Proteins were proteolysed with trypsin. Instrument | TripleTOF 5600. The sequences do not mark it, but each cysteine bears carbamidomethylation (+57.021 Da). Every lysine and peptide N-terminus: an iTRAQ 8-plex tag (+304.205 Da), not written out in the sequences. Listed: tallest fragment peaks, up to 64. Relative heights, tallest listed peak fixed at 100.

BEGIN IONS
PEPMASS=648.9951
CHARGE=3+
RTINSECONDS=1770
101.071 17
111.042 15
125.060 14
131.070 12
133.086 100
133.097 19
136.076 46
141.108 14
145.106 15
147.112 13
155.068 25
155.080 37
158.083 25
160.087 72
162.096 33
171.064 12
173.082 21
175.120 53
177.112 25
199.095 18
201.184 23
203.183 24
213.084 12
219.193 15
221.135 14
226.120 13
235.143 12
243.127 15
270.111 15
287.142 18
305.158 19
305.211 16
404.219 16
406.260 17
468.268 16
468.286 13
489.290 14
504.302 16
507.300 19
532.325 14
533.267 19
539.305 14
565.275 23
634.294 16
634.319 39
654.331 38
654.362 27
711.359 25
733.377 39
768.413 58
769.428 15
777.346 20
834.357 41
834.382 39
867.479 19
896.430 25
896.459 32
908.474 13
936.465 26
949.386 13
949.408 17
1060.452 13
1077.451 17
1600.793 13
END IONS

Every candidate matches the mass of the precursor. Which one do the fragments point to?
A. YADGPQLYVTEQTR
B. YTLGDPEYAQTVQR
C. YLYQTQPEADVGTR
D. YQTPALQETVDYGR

Option A: YADGPQLYVTEQTR. b and y ions matched in the spectrum: 11 for A, 2 for B, 2 for C and 3 for D.

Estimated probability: 0.90
Peak assignments: Imm-Q (101.071), Imm-Y (136.076), y1 (175.120), whole tag (305.211), y3 (404.219), b1 (468.268), y4 (533.267), b2 (539.305), y5 (634.319), b3 (654.331), b4 (711.359), y6 (733.377), y7 (896.459), a6 (908.474), b6 (936.465)